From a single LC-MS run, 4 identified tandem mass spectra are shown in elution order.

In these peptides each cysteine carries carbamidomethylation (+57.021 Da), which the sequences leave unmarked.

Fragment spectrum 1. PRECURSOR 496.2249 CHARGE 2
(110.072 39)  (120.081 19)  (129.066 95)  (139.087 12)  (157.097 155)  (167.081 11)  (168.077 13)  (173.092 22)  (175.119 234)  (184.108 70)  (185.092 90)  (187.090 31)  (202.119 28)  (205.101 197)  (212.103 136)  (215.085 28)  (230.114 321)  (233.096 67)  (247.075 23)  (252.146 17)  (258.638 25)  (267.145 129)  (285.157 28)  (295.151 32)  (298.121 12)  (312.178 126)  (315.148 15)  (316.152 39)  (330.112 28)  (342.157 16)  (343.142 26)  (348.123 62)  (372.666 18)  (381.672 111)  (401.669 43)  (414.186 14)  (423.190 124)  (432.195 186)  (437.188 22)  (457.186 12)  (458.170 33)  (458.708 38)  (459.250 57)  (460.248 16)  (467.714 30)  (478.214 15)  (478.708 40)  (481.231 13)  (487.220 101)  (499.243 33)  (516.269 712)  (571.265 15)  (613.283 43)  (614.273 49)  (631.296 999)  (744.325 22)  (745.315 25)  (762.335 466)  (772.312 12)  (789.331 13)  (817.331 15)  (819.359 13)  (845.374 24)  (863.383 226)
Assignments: imm. H = 110.07, imm. F = 120.08, b2 = 129.07, int. AT = 173.09, y1 = 175.12, a3 = 202.12, int. TM-CO = 205.10, b3-H2O = 212.10, int. TM-H2O = 215.09, b3 = 230.11, int. TM = 233.10, int. MD = 247.08, y4^2 = 258.64, y2-NH3 = 295.15, y2 = 312.18, y5^2 = 316.15, int. TMD-H2O = 330.11, int. GFH = 342.16, b4-H2O = 343.14, int. TMD = 348.12, y6-H2O^2 = 372.67, y6^2 = 381.67, y7-H2O^2 = 423.19, y7^2 = 432.20, int. DGFH = 457.19, b5-H2O = 458.17, y8-H2O^2 = 458.71, y3 = 459.25, y8^2 = 467.71, precursor-H2O^2 = 487.22, y4-NH3 = 499.24, y4 = 516.27, y5-H2O = 613.28, y5-NH3 = 614.27, y5 = 631.30, y6-H2O = 744.33, y6-NH3 = 745.32, y6 = 762.34, a8 = 789.33, b8 = 817.33, y7-H2O = 845.37, y7 = 863.38
What it could be:
#1 GATMDGFHR - 99%
Mods: none
Mass error: +1.1 ppm
Explained intensity: 86%
Backbone bonds with an ion: 8 of 8

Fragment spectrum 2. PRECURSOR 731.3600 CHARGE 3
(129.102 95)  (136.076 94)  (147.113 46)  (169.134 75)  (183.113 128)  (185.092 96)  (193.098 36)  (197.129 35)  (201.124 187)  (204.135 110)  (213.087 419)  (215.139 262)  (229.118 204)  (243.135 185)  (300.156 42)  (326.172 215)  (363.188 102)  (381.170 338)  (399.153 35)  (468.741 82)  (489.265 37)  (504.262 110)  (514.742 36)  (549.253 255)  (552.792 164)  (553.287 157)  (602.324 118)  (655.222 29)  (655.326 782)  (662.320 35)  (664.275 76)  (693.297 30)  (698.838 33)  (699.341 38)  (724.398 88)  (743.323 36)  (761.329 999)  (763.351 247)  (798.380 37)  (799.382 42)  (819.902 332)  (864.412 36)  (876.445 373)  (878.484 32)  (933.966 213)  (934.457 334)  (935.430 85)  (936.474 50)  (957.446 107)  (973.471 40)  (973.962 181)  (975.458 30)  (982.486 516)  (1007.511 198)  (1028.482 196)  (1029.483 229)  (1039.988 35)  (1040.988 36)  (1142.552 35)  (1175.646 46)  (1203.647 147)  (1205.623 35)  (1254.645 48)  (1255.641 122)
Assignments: y1-H2O = 129.10, y1 = 147.11, int. PV-CO = 169.13, int. DP-CO = 185.09, int. PV = 197.13, a2 = 201.12, int. DP = 213.09, int. LE-CO = 215.14, b2 = 229.12, int. LE = 243.14, b3 = 326.17, y3 = 363.19, y7^2 = 381.17, int. PDGE = 399.15, y10^2 = 514.74, y5 = 549.25, y18^3 = 655.33, y6 = 664.28, y13^2 = 698.84, y13^2 M+1 = 699.34, int. PDLLER = 724.40, y7-H2O = 743.32, y7 = 761.33, y14^2 = 763.35, y15^2 = 819.90, y16^2 = 876.45, y17^2 = 933.97, y9 = 957.45, y18-H2O^2 = 973.47, y18-NH3^2 = 973.96, y18^2 = 982.49, y10 = 1028.48, y10 M+1 = 1029.48, y19^2 = 1039.99
What it could be:
#1 LDPDLLERPDAPVPDGESEK - 99%
Mods: none
Mass error: -2.9 ppm
Explained intensity: 74%
Backbone bonds with an ion: 14 of 19

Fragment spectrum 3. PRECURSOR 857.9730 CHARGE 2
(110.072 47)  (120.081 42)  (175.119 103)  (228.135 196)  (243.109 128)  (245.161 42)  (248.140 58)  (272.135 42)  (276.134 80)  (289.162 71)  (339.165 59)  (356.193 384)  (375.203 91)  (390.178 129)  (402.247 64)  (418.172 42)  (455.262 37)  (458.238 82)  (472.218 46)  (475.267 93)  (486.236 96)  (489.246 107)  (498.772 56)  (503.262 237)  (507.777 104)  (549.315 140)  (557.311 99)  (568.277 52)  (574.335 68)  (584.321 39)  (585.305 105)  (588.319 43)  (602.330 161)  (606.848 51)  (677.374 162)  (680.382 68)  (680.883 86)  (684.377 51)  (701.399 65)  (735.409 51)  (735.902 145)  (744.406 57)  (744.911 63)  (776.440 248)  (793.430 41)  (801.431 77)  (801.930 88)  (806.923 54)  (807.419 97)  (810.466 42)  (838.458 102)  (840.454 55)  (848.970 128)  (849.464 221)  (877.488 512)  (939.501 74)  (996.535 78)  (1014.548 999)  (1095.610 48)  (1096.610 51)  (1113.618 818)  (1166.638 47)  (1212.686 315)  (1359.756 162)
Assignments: imm. H = 110.07, imm. F = 120.08, y1 = 175.12, b2 = 228.14, int. NQ = 243.11, int. QF-CO = 248.14, y2-NH3 = 272.14, int. QF = 276.13, y2 = 289.16, b3-NH3 = 339.17, b3 = 356.19, int. QFV = 375.20, int. NQF = 390.18, y3 = 402.25, a4 = 475.27, b4-NH3 = 486.24, int. NQFV = 489.25, y8-H2O^2 = 498.77, b4 = 503.26, y8^2 = 507.78, y4 = 549.32, y9^2 = 557.31, a5 = 574.34, b5-H2O = 584.32, b5-NH3 = 585.31, b5 = 602.33, y10^2 = 606.85, y5 = 677.37, y11^2 = 680.38, y11^2 M+1 = 680.88, b6-NH3 = 684.38, b6 = 701.40, y12-H2O^2 = 735.41, y12-NH3^2 = 735.90, y12^2 = 744.41, y12^2 M+1 = 744.91, y6 = 776.44, y13^2 = 801.43, y13^2 M+1 = 801.93, a7 = 810.47, b7 = 838.46, precursor-H2O^2 = 848.97, precursor-NH3^2 = 849.46, y7 = 877.49, b8 = 939.50, y8-H2O = 996.54, y8 = 1014.55, y9-H2O = 1095.61, y9-H2O M+1 = 1096.61, y9 = 1113.62, b10 = 1166.64, y10 = 1212.69, y11 = 1359.76
What it could be:
#1 LNQFVVHTVQFLNR - 99%
Mods: none
Mass error: -0.0 ppm
Explained intensity: 93%
Backbone bonds with an ion: 13 of 13

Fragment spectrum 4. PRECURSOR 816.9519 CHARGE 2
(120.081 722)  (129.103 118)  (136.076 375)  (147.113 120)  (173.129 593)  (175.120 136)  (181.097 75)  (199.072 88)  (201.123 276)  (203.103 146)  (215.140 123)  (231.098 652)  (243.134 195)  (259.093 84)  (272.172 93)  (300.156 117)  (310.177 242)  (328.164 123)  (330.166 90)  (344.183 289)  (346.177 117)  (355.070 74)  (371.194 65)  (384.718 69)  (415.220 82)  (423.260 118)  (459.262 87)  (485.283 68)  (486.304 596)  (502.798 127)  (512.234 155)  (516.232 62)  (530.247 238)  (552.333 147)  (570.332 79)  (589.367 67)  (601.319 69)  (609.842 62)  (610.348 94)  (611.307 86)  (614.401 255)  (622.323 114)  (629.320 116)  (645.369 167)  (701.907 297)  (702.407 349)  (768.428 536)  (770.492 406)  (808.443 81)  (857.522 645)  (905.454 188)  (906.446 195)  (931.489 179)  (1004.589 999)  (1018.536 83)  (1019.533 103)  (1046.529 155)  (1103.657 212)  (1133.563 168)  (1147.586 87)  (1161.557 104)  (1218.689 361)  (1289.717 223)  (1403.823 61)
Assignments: imm. F = 120.08, y1 = 175.12, a2 = 203.10, int. LT = 215.14, b2 = 231.10, int. EL = 243.13, int. LAD = 300.16, b3 = 344.18, b4 = 415.22, y4 = 486.30, y9^2 = 502.80, b5-H2O = 512.23, b5 = 530.25, y10^2 = 552.33, a6 = 601.32, y11^2 = 609.84, b6-H2O = 611.31, y5 = 614.40, b6 = 629.32, y12^2 = 645.37, y13^2 = 701.91, y13^2 M+1 = 702.41, y7 = 770.49, precursor-NH3^2 = 808.44, y8 = 857.52, y9 = 1004.59, y10 = 1103.66, y11 = 1218.69, y12 = 1289.72
What it could be:
#1 TELADVFSGVKPLTR - 99%
Mods: none
Mass error: +0.6 ppm
Explained intensity: 61%
Backbone bonds with an ion: 10 of 14

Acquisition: Material from Homo sapiens was analysed. Precursor fragmentation: HCD.